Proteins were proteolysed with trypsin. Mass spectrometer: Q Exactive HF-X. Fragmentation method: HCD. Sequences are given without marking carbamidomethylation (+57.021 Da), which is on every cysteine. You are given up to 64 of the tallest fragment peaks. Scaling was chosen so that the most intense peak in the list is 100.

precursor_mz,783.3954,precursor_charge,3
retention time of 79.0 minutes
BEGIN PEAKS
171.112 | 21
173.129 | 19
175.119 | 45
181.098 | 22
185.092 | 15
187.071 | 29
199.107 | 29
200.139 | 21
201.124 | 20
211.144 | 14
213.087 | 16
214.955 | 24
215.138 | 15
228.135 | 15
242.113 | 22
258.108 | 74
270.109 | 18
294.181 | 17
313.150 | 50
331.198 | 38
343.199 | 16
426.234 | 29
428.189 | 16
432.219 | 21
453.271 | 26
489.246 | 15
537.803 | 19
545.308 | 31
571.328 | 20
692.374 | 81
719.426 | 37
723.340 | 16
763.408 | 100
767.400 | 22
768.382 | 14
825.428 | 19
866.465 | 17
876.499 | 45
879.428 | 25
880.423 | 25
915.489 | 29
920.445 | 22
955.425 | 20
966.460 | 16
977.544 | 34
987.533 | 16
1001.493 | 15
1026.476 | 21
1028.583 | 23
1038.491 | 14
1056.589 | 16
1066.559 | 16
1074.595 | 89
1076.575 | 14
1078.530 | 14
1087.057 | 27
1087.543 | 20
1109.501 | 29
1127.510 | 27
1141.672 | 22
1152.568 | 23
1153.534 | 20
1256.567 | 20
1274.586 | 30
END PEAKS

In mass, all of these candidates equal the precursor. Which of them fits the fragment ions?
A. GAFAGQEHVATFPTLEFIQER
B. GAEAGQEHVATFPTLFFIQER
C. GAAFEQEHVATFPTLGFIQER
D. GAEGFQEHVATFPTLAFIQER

Result: D, GAEGFQEHVATFPTLAFIQER. Series b and y, matched ions: 6 for A, 6 for B, 6 for C and 15 for D.

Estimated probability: 0.99
Marked peaks: {"VA internal": 171.112, "y1": 175.119, "PT-H2O internal": 181.098, "EG internal": 187.071, "PT internal": 199.107, "TL internal": 215.138, "b3": 258.108, "y3": 432.219, "y9^2": 537.803, "y4": 545.308, "y5": 692.374, "y6": 763.408, "y7": 876.499, "b9": 955.425, "y8": 977.544, "b10": 1026.476, "y9-H2O": 1056.589, "y9": 1074.595, "b20-H2O^2": 1078.530, "b20^2": 1087.543, "b11-H2O": 1109.501, "b11": 1127.510, "b12-H2O": 1256.567, "b12": 1274.586}